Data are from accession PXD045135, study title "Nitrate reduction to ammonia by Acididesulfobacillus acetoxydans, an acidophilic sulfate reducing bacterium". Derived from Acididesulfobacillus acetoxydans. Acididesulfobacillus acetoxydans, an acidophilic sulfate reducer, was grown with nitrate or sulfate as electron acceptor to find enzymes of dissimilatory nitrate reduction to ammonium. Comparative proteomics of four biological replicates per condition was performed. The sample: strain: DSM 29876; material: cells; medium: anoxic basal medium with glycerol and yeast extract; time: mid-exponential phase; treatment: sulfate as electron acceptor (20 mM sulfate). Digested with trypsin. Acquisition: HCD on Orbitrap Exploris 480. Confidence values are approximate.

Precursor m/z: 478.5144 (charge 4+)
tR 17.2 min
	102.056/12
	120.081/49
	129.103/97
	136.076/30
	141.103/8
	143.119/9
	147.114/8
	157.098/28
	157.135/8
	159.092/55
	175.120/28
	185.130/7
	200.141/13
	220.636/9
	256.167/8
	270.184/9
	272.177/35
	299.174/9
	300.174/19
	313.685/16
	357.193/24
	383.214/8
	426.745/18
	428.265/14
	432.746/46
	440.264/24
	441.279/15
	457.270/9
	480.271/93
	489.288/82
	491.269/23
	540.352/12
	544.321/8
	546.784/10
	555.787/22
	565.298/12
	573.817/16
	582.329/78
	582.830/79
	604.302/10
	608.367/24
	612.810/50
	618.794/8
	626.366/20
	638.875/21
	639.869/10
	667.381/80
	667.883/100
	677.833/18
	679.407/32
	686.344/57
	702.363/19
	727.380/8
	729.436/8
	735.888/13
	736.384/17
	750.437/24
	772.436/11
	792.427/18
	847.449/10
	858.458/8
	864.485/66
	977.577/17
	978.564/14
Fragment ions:
175.120: y1+ +R
426.745: y7++
491.269: y8++ +E
555.787: y9++ +E
612.810: y10++ +N
686.344: y11++ +F
735.888: y12++ +V
792.427: y13++ +I
200.141: b2+ +AK
441.279: b4+ +QI
540.352: b5+ +V
546.784: y9-H2O++
604.302: y10-NH3++
677.833: y11-NH3++
847.449: y14-H2O++
102.056: imm. E
120.081: imm. F
736.384: y12++ 13C
Likeliest peptide: AKQIVFNEEARHALER (0.99)
Molecular formula: C83H135N27O25
Theoretical neutral mass: 1910.0122 Da
Intensity explained: 23%
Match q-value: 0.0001
From protein: Chaperonin GroEL (groEL, A0A8S0XW11)
Residues: 2-17
Species: Acididesulfobacillus acetoxydans
Order not fixed by the main ion series: A1-K2, A10-E15
Probable co-eluting peptide: VGLWINAAKPHAR (3+, m/z 478.28): b2+ 157.098, b3+ 270.184, y3+ 383.214, y4+ 480.271, y5+ 608.367, y6+ 679.407, y7+ 750.437, y8+ 864.485